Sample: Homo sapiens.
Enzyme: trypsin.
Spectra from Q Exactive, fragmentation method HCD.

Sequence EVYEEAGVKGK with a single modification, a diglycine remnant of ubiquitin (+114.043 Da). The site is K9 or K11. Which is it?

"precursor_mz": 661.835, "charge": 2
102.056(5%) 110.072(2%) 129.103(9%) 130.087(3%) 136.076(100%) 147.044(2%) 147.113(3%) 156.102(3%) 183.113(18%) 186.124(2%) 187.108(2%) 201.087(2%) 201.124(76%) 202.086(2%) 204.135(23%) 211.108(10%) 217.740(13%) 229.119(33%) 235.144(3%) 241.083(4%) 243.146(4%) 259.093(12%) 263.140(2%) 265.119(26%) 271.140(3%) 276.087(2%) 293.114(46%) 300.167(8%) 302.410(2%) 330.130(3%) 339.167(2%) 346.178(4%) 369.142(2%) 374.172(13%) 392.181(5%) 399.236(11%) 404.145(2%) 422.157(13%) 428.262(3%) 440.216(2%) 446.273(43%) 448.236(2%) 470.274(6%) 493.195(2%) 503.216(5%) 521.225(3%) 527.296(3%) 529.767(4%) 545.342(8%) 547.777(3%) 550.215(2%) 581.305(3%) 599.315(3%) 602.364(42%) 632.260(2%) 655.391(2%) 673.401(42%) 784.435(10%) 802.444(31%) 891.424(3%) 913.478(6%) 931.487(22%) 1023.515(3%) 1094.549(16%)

For y_1 at 147.113 and y_2 at 204.135, K9 gives a match and placement on K11 gives none. K9 is the site: EVYEEAGVK[+114.0429]GK.

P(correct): 99%
Assigned peaks: {"y_1 +K": 147.113, "y_2 +G": 204.135, "y_3 +K[+114.0429]": 446.273, "y_4 +V": 545.342, "y_5 +G": 602.364, "y_6 +A": 673.401, "y_7 +E": 802.444, "y_8 +E": 931.487, "y_9 +Y": 1094.549, "y_9^2+": 547.777, "b_2 +EV": 229.119, "b_3 +Y": 392.181, "b_4 +E": 521.225, "y_1-18": 129.103, "y_1-17": 130.087, "y_2-18": 186.124, "y_2-17": 187.108, "y_3-18": 428.262, "y_7-18": 784.435, "y_8-18": 913.478, "b_2-18": 211.108, "b_3-18": 374.172, "b_4-18": 503.216, "b_5-18": 632.260, "a_1": 102.056, "a_2": 201.124, "EA internal": 201.087, "VY-28 internal": 235.144, "EE-18 internal": 241.083, "EE internal": 259.093, "VY internal": 263.140, "YE-28 internal": 265.119, "YE internal": 293.114, "K[+114.0429]G internal": 300.167, "EEA internal": 330.130, "GVK[+114.0429] internal": 399.236, "YEE-18 internal": 404.145, "YEE internal": 422.157, "AGVK[+114.0429] internal": 470.274, "YEEA internal": 493.195, "immonium Y": 136.076}